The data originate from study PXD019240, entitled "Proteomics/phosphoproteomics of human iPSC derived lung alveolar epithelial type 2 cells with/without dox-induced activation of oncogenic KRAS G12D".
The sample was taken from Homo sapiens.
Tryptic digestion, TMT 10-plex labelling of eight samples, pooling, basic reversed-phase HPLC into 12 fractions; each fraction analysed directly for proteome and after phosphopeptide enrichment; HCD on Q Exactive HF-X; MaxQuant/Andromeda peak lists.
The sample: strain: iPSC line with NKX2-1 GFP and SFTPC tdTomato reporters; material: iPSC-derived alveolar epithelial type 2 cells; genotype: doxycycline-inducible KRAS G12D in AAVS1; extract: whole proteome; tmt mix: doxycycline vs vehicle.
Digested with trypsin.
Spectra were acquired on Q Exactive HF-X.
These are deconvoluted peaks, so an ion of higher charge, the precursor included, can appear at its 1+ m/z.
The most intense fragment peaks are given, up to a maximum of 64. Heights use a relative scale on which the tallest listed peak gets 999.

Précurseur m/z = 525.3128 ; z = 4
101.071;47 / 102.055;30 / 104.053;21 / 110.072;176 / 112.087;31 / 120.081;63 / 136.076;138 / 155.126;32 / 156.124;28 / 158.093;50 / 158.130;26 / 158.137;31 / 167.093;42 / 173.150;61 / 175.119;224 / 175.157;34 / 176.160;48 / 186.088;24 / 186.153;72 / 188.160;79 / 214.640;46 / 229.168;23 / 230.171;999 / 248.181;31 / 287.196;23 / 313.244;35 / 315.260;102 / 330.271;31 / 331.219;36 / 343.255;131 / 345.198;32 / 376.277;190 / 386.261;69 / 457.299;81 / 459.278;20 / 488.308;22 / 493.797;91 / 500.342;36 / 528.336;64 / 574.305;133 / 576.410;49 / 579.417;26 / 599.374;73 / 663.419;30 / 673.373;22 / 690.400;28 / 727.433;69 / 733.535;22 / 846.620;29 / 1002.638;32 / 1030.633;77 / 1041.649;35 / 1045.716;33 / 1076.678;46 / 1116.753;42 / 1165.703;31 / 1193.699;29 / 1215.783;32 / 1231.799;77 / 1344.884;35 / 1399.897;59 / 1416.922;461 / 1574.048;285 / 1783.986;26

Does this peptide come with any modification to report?
Yep: a TMT 6/10/11-plex tag on the N-terminus, a TMT 6/10/11-plex tag on K5 and a TMT 6/10/11-plex tag on K10.

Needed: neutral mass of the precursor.
The m/z less the proton mass (1.00728), all multiplied by 4, is 2097.222 Da.

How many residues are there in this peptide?
It contains 11 residues.

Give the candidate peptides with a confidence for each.
  [TMT6plex]-TQDVK[TMT6plex]YIEMK[TMT6plex]R: 0.99

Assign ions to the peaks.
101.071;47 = Q immonium / 102.055;30 = E immonium / 104.053;21 = M immonium / 110.072;176 = n/a / 112.087;31 = R-NH3 immonium / 120.081;63 = n/a / 136.076;138 = Y immonium / 155.126;32 = n/a / 156.124;28 = n/a / 158.093;50 = y1-NH3 / 158.130;26 = n/a / 158.137;31 = n/a / 167.093;42 = n/a / 173.150;61 = n/a / 175.119;224 = y1 / 175.157;34 = n/a / 176.160;48 = n/a / 186.088;24 = n/a / 186.153;72 = n/a / 188.160;79 = n/a / 214.640;46 = n/a / 229.168;23 = n/a / 230.171;999 = tag ion / 248.181;31 = n/a / 287.196;23 = n/a / 313.244;35 = n/a / 315.260;102 = n/a / 330.271;31 = n/a / 331.219;36 = b1 / 343.255;131 = n/a / 345.198;32 = n/a / 376.277;190 = n/a / 386.261;69 = n/a / 457.299;81 = n/a / 459.278;20 = b2 / 488.308;22 = n/a / 493.797;91 = n/a / 500.342;36 = n/a / 528.336;64 = n/a / 574.305;133 = b3 / 576.410;49 = n/a / 579.417;26 = n/a / 599.374;73 = n/a / 663.419;30 = y3 / 673.373;22 = b4 / 690.400;28 = n/a / 727.433;69 = n/a / 733.535;22 = n/a / 846.620;29 = n/a / 1002.638;32 = a5 / 1030.633;77 = b5 / 1041.649;35 = n/a / 1045.716;33 = n/a / 1076.678;46 = n/a / 1116.753;42 = n/a / 1165.703;31 = a6 / 1193.699;29 = b6 / 1215.783;32 = n/a / 1231.799;77 = n/a / 1344.884;35 = n/a / 1399.897;59 = n/a / 1416.922;461 = n/a / 1574.048;285 = n/a / 1783.986;26 = n/a